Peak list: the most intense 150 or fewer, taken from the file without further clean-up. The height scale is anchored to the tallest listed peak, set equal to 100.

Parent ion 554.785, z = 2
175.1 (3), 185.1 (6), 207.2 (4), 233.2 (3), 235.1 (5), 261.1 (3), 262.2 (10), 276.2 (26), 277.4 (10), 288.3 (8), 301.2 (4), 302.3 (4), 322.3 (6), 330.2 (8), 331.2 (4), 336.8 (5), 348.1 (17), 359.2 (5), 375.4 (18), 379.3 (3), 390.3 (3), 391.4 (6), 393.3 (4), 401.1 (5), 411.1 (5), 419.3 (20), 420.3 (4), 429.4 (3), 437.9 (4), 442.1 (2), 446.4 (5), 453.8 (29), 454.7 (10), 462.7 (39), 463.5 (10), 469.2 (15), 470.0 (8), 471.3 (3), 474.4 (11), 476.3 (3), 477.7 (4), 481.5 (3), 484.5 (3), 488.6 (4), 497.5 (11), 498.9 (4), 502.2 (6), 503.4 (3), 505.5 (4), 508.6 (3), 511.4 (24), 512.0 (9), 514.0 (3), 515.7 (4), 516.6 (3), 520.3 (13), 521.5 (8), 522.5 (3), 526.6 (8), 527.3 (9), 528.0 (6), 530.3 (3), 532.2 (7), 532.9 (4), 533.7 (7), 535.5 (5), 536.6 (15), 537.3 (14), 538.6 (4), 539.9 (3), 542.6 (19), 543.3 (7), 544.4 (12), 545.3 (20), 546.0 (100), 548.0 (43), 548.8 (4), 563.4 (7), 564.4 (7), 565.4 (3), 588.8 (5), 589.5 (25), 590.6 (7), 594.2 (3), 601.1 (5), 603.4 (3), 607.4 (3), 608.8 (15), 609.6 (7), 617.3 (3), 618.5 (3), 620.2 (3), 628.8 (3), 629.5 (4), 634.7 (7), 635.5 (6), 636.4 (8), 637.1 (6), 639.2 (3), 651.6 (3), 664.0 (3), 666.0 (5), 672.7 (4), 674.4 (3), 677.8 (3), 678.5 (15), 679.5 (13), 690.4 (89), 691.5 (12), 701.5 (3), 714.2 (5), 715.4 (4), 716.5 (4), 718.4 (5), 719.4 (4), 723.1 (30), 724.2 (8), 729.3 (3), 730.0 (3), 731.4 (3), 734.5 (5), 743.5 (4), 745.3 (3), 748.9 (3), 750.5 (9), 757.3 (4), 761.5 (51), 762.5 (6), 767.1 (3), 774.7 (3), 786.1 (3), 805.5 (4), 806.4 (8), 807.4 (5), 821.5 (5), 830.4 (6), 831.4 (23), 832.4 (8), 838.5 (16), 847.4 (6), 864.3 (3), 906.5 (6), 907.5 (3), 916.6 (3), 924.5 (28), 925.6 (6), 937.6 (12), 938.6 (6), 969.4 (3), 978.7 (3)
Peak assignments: 175.1 is y1 +R; 262.2 is y2 +S; 375.4 is y3 +L; 474.4 is y4 +V; 589.5 is y5 +D; 690.4 is y6 +T; 761.5 is y7 +A; 924.5 is y8 +Y; 462.7 is y8²⁺; 511.4 is y9²⁺ +P; 185.1 is b2 +SP; 348.1 is b3 +Y; 419.3 is b4 +A; 520.3 is b5 +T; 734.5 is b7 +DV; 847.4 is b8 +L; 330.2 is b3-H2O; 617.3 is b6-H2O; 546.0 is p-H2O²⁺; 420.3 is b4 isotope; 590.6 is y5 isotope; 691.5 is y6 isotope; 762.5 is y7 isotope; 925.6 is y8 isotope
Possible identities:
  SPYATDVLSR - 99%
Mods: none
Monoisotopic mass: 1107.5560 Da
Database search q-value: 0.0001
Neutral mass: 1107.555 Da
Order taken from the database: none

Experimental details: The study covers Bathymodiolus thermophilus and Bathymodiolus azoricus. Sample conditions: material: gill tissue. Digestion protease: trypsin. Fragment masses are of low resolution, good to about 0.5 m/z.